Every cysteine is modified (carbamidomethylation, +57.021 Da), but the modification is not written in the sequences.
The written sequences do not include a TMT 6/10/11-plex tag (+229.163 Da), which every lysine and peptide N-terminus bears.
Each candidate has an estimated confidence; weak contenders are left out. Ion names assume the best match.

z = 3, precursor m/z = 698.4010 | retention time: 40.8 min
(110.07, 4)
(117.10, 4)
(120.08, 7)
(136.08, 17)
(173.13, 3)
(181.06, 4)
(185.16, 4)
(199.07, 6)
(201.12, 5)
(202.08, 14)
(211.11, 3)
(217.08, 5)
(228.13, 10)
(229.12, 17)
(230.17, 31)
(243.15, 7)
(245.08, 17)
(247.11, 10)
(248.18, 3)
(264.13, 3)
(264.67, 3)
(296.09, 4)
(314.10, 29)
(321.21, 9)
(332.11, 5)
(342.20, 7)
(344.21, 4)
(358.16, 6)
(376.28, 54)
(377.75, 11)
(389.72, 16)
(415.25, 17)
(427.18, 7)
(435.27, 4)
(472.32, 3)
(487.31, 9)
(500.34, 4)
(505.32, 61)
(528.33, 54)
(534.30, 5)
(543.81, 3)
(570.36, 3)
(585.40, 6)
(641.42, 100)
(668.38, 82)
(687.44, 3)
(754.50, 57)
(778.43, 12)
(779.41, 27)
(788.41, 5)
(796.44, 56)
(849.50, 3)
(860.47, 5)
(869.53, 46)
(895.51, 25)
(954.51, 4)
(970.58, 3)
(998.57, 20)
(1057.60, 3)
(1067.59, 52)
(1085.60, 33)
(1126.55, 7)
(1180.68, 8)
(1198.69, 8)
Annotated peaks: y1 +K = 376.28 | y2 +E = 505.32 | y3 +Y = 668.38 | y4 +Q = 796.44 | y5 +V = 895.51 | b1 +N = 344.21 | b2 +A = 415.25 | b3 +L = 528.33 | b4 +L = 641.42 | b5 +L = 754.50 | b6 +D = 869.53 | b7 +E = 998.57 | b8 +S = 1085.60 | b9 +L = 1198.69 | y2-H2O = 487.31 | y4-H2O = 778.43 | y4-NH3 = 779.41 | y4-H2O++ = 389.72 | b8-H2O = 1067.59 | b9-H2O = 1180.68 | a3 = 500.34 | a7 = 970.58 | a8 = 1057.60 | internal SL-CO = 173.13 | internal ES-H2O = 199.07 | internal SL = 201.12 | internal ES = 217.08 | internal VQ = 228.13 | internal LD = 229.12 | internal DE = 245.08 | internal DES-H2O = 314.10 | internal DES = 332.11 | internal LLD = 342.20 | internal LDE = 358.16 | Y immonium = 136.08 | cleaved tag = 230.17
Potential peptides:
- NALLLDESLVQYEK, probability 99%
Modifications: only the fixed ones
Chemical formula: C89[13C]8H159N19[15N]2O29
Mass error: -0.5 ppm
Explained intensity: 86%
Backbone bonds with an ion: 13 of 13
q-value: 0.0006

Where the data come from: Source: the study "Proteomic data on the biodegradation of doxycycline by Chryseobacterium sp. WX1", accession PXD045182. Organism of origin: Chryseobacterium sp. P567. The enzyme used for digestion was trypsin. How were the spectra acquired? On Orbitrap Exploris 480, using HCD.